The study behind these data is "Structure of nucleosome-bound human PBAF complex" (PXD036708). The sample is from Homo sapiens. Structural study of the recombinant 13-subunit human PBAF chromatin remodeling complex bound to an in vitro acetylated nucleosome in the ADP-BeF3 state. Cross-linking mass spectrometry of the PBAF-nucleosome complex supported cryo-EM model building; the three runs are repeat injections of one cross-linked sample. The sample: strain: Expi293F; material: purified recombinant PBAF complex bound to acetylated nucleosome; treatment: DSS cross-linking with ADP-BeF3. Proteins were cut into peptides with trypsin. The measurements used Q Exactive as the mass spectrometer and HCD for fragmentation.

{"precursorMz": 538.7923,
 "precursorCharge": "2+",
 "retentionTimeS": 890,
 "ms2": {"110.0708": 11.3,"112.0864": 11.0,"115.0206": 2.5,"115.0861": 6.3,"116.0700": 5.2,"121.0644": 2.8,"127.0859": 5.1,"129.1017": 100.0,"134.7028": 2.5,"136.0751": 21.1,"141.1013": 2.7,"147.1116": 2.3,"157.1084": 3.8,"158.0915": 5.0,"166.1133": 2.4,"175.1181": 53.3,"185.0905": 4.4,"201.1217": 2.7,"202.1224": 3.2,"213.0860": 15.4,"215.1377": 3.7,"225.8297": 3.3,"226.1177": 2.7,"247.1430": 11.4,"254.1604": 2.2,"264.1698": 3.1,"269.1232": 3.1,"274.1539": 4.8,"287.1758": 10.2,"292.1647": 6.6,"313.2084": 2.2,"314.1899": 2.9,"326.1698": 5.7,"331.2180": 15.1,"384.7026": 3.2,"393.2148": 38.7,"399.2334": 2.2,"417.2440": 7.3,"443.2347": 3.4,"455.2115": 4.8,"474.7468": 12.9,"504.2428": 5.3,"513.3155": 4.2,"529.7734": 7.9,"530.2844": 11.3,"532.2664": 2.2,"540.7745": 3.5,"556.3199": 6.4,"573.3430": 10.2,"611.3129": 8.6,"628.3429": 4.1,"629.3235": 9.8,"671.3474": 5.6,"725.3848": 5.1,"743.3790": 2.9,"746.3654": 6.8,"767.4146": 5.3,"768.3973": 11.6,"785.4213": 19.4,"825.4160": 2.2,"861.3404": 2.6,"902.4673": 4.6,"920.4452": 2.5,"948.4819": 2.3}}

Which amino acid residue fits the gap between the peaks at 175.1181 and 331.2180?
Difference 156.0999, in line with arginine (R) (residue mass 156.1011).

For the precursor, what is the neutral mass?
It comes to 1075.570 Da, via (m/z − 1.00728) × 2.

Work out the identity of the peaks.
{"y1 +R": 175.1181, "y2 +R": 331.2180, "y4 +LE": 573.3430, "y4^2+": 287.1758, "y6 +PD": 785.4213, "y6^2+": 393.2148, "y7 +Y": 948.4819, "y7^2+": 474.7468, "b2 +KY": 292.1647, "b4 +PD": 504.2428, "b6 +LE": 746.3654, "b7 +R": 902.4673, "y1-H2O": 157.1084, "y1-NH3": 158.0915, "y2-H2O": 313.2084, "y2-NH3": 314.1899, "y3-NH3": 443.2347, "y4-NH3": 556.3199, "y5-NH3": 671.3474, "y6-H2O": 767.4146, "y6-NH3": 768.3973, "y6-NH3^2+": 384.7026, "b2-H2O": 274.1539, "a2": 264.1698, "prec-NH3^2+": 530.2844, "int. PD-CO": 185.0905, "int. PD": 213.0860, "int. PDL": 326.1698, "int. LER": 399.2334, "int. PDLE": 455.2115, "int. PDLER": 611.3129, "immonium R-NH3": 112.0864, "immonium Y": 136.0751}

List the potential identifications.
KYPDLERR [0.99]